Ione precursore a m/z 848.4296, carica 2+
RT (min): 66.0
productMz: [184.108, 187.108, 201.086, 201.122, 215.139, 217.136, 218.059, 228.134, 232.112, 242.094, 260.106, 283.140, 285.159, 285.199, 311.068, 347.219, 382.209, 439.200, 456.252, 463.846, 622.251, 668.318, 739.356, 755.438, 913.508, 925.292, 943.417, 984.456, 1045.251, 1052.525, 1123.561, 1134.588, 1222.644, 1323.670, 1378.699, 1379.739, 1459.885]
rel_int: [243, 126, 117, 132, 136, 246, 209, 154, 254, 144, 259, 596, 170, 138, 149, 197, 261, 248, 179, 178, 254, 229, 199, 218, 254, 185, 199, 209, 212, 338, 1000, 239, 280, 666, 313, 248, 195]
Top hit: QMITVAALEAGYC(+57.02)LR
How sure: 0.99
Mods: carbamidomethylation on C13
Molecular formula: C73H122N20O22S2
Monoisotopic mass: 1694.8484 Da
Precursor error: -2.2 ppm
Intensity explained: 36%
Source protein: I/6 autoantigen-like protein (LMXM_22_1460, E9AVX8)
Position in protein: 26-40
Labelled peaks: 1123.561 = y10, 1323.670 = y12, 1052.525 = y9, 1222.644 = y11, 260.106 = b2, 232.112 = a2, 668.318 = y5, 739.356 = y6, 242.094 = b2-H2O

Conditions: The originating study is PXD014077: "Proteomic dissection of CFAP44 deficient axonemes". Organism: Leishmania mexicana MHOM/GT/2001/U1103. Promastigotes extracted with 1% octylglucoside, then 1M NaCl; flagellar skeletons purified by sucrose gradient centrifugation; FASP tryptic digestion; LC-MS/MS on Q Exactive; label-free quantitation (SINQ). The sample: strain: MHOM/GT/2001/U1103 Cas9 T7; material: flagellar skeletons (axonemes) of promastigotes; genotype: parental (Cas9 T7); extract: detergent- and salt-insoluble flagellar skeleton fraction. The protease used was trypsin. Mass spectrometer: Q Exactive. Fragmentation method: HCD.